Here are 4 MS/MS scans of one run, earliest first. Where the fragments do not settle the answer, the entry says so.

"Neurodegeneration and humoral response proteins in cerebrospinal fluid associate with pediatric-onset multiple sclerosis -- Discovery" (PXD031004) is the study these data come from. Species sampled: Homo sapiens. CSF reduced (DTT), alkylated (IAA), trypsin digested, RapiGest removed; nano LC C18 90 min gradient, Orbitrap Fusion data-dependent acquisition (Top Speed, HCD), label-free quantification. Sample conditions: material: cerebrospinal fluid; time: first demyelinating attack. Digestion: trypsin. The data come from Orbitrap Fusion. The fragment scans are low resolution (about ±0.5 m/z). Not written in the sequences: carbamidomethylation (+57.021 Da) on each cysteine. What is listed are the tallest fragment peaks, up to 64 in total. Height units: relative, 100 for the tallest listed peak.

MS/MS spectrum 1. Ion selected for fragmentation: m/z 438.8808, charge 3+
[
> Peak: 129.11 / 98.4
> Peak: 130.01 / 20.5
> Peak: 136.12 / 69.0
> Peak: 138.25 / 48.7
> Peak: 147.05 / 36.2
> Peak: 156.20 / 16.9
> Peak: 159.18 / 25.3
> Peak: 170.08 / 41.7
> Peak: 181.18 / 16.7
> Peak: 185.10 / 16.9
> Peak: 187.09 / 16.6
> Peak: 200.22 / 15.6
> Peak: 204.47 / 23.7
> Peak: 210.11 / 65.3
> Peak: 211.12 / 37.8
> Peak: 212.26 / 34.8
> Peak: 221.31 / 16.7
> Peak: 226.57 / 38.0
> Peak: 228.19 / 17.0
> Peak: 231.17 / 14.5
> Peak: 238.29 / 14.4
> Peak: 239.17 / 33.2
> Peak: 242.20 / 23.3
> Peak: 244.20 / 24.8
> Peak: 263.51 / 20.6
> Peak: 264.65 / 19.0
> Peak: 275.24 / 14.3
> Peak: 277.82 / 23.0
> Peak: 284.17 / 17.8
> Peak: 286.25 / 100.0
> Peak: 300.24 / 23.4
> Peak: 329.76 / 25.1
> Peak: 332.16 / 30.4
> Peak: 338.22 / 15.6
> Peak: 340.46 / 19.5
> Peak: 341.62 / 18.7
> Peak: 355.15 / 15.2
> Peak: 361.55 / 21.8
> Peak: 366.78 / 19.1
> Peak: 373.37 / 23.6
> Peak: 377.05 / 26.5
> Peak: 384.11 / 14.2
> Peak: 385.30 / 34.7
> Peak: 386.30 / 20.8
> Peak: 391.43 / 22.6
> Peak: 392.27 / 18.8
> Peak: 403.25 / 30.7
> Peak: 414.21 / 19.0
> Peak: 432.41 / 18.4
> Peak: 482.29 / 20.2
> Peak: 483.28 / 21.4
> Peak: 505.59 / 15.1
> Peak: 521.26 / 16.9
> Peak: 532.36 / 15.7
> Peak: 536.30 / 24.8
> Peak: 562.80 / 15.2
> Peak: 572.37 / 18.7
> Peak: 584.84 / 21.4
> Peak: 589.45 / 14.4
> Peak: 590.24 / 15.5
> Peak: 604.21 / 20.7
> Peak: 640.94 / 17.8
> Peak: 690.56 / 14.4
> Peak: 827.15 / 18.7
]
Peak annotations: 147.05 is y1 +K, 275.24 is y2 +Q, 138.25 is y2++, 403.25 is y3 +Q, 414.21 is y6++ +TYC, 536.30 is y8++ +FP, 244.20 is b2 +RS, 391.43 is b3 +F, 589.45 is b5 +PT, 377.05 is b6++ +Y, 584.84 is b9++ +CQQ, 385.30 is y3-H2O, 286.25 is b5-H2O++, 129.11 is a1 or y1-H2O, 136.12 is imm Y
Possible identities:
1. RSFPTYCQQK	firm, 99%
Precursor mass error: +1.5 ppm
Protein: Complement factor I (CFI, P05156)
Residues: 80-89
Species: Homo sapiens

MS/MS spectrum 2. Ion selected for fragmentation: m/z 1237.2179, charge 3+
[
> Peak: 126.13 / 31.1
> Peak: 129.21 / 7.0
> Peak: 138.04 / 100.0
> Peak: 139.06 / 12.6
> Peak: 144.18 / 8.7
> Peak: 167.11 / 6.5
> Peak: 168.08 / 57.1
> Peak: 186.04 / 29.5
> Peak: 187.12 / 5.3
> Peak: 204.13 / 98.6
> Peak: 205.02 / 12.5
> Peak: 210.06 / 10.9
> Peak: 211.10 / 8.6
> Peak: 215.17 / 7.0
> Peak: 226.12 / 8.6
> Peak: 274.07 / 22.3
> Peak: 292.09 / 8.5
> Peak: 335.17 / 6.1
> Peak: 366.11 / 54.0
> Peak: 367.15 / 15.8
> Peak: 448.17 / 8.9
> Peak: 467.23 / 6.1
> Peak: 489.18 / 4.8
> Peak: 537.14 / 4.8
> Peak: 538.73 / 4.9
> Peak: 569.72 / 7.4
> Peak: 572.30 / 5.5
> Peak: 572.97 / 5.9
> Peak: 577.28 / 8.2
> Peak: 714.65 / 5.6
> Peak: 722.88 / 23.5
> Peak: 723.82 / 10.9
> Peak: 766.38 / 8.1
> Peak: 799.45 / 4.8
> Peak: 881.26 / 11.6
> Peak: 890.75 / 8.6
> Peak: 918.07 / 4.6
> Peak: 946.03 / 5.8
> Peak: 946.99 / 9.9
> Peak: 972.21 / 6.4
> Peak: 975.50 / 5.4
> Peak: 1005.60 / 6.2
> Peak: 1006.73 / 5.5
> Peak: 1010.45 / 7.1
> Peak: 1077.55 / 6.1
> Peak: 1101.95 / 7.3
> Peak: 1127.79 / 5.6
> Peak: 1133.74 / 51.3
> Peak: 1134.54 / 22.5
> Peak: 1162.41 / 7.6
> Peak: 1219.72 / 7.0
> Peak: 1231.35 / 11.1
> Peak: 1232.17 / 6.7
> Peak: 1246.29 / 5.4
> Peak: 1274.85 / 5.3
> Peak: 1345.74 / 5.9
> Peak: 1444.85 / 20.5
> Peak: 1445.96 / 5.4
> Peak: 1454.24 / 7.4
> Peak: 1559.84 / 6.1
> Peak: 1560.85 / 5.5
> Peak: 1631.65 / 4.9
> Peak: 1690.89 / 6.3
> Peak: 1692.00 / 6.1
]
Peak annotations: 335.17 is y3 +STK, 168.08 is y3++, 448.17 is y4 +L, 577.28 is y5 +E, 890.75 is y8 +SLI, 1005.60 is y9 +D, 1219.72 is y11 +TI, 1444.85 is y13 +PQ, 722.88 is y13++, 1559.84 is y14 +D, 1690.89 is y15 +M, 572.97 is b11++, 766.38 is b14++ +EEE, 881.26 is b16++ +DD, 946.03 is b17++ +E, 1010.45 is b18++ +E, 1133.74 is b20++ +MD, 1246.29 is b22++ +PQ, 1454.24 is b26++, 1631.65 is b29++ +LIE, 467.23 is b4-H2O, 1231.35 is precursor-H2O+++, 1445.96 is y13 13C, 1560.85 is y14 13C, 1692.00 is y15 13C
Possible identities:
1. RKEAEGTEEGGEEEDDEEMDPQTIDSLIELSTK	good, 90%
Precursor mass error: -0.0 ppm
Protein: Neurosecretory protein VGF (VGF, O15240)
Residues: 429-461
Species: Homo sapiens

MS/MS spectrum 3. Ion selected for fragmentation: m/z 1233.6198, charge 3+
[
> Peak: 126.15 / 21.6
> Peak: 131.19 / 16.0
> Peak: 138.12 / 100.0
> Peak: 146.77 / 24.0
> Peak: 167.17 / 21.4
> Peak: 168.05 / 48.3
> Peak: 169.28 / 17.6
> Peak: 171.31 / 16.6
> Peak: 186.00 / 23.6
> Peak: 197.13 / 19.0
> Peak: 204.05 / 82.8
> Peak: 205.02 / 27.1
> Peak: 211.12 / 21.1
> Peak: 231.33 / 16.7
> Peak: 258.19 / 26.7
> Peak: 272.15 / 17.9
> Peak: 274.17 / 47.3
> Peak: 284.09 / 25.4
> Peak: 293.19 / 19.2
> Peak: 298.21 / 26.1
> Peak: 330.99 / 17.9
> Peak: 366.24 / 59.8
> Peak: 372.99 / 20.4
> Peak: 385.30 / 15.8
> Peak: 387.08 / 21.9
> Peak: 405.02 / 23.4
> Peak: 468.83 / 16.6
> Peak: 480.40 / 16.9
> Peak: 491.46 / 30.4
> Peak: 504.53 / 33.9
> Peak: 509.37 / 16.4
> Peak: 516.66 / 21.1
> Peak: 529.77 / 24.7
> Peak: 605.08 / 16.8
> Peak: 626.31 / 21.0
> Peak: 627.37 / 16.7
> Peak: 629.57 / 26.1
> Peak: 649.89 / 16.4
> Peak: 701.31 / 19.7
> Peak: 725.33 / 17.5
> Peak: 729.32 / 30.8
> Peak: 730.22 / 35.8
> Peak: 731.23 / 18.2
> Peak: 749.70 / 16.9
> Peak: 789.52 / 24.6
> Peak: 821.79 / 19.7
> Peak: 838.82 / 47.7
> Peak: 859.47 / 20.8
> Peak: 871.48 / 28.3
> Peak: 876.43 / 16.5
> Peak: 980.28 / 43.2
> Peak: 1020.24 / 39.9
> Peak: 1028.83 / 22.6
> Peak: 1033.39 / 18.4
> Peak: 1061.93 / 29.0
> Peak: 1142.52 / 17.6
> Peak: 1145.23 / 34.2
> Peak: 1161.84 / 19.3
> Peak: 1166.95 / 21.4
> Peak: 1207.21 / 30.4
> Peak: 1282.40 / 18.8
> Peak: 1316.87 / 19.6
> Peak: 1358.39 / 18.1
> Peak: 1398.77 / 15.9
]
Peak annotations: 372.99 is y3 +PEK, 491.46 is b8++, 258.19 is y2-H2O
Possible identities:
1. ELPNIEERIMNSFGPSAATPAPPGVDTPPPSRPEK	good, 90%
Precursor mass error: -0.9 ppm
Protein: Collagen alpha-3(VI) chain (COL6A3, P12111)
Residues: 1601-1635
Species: Homo sapiens

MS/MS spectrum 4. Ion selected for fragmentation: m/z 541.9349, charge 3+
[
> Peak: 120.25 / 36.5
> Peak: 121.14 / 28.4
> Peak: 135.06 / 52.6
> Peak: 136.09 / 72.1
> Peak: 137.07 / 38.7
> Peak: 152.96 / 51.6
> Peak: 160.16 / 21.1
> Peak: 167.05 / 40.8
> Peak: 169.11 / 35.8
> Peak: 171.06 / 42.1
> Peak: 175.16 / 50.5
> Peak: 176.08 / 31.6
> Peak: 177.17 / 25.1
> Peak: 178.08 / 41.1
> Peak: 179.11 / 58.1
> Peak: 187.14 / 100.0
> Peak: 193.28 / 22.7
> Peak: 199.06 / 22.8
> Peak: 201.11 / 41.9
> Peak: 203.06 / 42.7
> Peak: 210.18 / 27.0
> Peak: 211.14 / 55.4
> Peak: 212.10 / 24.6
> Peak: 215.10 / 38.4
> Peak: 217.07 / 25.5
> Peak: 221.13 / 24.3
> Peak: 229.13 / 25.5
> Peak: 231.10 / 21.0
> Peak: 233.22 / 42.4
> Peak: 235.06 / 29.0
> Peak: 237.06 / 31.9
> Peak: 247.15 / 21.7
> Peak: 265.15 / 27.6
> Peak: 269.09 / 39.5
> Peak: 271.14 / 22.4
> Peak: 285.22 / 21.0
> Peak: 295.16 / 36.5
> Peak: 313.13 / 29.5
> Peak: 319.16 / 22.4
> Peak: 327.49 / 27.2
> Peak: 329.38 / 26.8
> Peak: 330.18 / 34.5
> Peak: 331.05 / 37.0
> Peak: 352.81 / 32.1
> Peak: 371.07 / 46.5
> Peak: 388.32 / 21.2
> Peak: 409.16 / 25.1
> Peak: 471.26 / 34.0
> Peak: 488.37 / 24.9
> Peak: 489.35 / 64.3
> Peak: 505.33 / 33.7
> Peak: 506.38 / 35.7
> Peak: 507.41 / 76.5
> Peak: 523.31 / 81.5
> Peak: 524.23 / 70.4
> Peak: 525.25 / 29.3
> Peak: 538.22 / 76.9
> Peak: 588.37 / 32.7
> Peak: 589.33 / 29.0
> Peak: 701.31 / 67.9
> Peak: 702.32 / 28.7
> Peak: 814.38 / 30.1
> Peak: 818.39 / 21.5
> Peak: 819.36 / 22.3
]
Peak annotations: 175.16 is y1 +R, 229.13 is y2-NH3, 136.09 is imm Y
Possible identities:
1. CTANNSAGVVLYQAR	tentative, 55%